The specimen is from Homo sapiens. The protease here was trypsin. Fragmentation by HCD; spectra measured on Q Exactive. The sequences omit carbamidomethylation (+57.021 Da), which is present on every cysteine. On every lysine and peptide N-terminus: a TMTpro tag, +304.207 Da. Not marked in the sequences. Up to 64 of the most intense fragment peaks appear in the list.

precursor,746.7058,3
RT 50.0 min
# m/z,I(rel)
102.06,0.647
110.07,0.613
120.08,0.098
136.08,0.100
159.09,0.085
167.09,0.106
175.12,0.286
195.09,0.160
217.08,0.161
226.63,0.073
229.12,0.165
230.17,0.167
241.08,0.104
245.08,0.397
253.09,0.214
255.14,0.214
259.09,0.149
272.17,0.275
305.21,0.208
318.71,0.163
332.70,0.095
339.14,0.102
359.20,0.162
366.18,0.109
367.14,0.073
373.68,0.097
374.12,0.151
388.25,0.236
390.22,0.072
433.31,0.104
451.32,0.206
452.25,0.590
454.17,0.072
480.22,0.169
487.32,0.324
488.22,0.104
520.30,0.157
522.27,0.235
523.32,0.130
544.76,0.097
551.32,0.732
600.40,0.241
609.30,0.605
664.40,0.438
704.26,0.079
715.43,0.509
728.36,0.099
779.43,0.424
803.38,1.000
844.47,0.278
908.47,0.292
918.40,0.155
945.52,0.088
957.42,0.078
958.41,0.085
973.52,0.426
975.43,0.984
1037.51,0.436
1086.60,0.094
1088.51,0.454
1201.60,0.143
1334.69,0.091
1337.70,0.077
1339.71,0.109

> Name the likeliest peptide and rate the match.
M[Oxidation]VIDEELLGDGHSYSPR
Probability: 99%

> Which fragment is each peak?
175.12 → y1
272.17 → y2
359.20 → y3
522.27 → y4
609.30 → y5
373.68 → y6^2
803.38 → y7
918.40 → y8
975.43 → y9
488.22 → y9^2
1088.51 → y10
544.76 → y10^2
1201.60 → y11
452.25 → b1
551.32 → b2
664.40 → b3
779.43 → b4
908.47 → b5
1037.51 → b6
255.14 → y2-NH3
957.42 → y9-H2O
958.41 → y9-NH3
487.32 → b2-CH4SO
600.40 → b3-CH4SO
715.43 → b4-CH4SO
844.47 → b5-CH4SO
973.52 → b6-CH4SO
1086.60 → b7-CH4SO
523.32 → a2
167.09 → int. GH-CO
195.09 → int. GH
217.08 → int. DE-CO
229.12 → int. ID
241.08 → int. EE-H2O
245.08 → int. DE
259.09 → int. EE
367.14 → int. GDGH
374.12 → int. DEE
102.06 → E immonium
110.07 → H immonium
136.08 → Y immonium
305.21 → intact tag

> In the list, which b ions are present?
b1, b2, b3, b4, b5 and b6.